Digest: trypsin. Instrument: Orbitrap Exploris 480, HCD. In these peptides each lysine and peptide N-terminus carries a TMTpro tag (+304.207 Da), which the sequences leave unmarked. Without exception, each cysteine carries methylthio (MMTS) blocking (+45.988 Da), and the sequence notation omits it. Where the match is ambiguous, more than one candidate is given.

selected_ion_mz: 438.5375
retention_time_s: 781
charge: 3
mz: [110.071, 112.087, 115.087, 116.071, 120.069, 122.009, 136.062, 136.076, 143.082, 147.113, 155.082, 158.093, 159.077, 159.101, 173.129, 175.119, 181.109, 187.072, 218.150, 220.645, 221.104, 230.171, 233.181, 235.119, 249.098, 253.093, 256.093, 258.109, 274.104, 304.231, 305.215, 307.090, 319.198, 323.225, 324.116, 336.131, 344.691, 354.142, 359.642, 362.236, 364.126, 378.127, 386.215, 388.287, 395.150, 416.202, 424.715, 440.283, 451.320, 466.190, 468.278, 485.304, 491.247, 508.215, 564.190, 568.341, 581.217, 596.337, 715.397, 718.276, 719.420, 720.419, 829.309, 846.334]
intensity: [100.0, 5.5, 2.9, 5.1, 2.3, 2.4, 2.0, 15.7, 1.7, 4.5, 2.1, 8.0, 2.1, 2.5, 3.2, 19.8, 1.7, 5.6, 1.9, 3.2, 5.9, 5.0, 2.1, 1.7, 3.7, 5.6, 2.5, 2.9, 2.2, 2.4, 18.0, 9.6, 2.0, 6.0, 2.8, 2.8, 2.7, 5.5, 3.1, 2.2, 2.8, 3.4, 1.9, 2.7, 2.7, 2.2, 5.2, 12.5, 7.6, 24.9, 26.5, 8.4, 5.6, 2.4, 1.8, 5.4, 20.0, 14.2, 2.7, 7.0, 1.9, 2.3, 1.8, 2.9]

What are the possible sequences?
YQHDAACR
Estimated probability: 99%
Other candidates: none

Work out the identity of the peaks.
H immonium 110.071, R-NH3 immonium 112.087, internal-AA-CO 115.087, Y immonium 136.076, internal-AA 143.082, y1-NH3 158.093, internal-DA-CO 159.077, y1 175.119, internal-DA 187.072, internal-HD 253.093, internal-DAA 258.109, tag ion 305.215, y2-NH3 307.090, y2 324.116, y6²⁺ 359.642, y3-NH3 378.127, y3 395.150, b4-NH3²⁺ 416.202, b4²⁺ 424.715, a1 440.283, y4 466.190, b1 468.278, y5-NH3 564.190, a2 568.341, y5 581.217, b2 596.337, y6 718.276, y7-NH3 829.309, y7 846.334

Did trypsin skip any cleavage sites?
Count: 0.